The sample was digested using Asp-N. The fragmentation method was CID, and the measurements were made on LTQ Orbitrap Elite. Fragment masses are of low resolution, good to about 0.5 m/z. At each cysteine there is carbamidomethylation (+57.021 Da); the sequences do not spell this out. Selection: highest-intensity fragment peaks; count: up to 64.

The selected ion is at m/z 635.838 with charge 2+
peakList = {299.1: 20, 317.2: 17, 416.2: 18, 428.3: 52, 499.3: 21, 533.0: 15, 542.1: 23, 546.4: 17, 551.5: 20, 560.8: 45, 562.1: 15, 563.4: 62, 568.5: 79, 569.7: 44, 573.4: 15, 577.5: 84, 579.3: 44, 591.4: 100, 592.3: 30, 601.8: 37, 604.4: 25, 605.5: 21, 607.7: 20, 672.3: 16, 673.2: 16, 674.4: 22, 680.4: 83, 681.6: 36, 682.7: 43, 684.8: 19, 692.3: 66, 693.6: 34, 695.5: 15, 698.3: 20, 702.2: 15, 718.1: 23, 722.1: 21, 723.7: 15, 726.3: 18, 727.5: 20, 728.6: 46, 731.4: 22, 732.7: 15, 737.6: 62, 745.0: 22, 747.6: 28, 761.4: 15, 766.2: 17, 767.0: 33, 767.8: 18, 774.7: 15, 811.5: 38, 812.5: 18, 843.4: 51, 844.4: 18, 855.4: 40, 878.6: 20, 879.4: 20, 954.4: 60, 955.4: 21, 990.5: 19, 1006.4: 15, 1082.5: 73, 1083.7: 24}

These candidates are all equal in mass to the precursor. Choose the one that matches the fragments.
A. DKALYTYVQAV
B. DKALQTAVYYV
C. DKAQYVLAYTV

A, that is, DKALYTYVQAV. b and y ions matched in the spectrum: 13 for A, 5 for B and 1 for C.

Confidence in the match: 99%
Fragment assignments: 299.1 y3-H2O | 317.2 y3 | 416.2 y4 | 428.3 b4 | 577.5 b10^2+ | 579.3 y5 | 591.4 b5 | 592.3 b5 13C | 674.4 b6-H2O | 680.4 y6 | 681.6 y6 13C | 692.3 b6 | 843.4 y7 | 844.4 y7 13C | 855.4 b7 | 954.4 b8 | 955.4 b8 13C | 1082.5 b9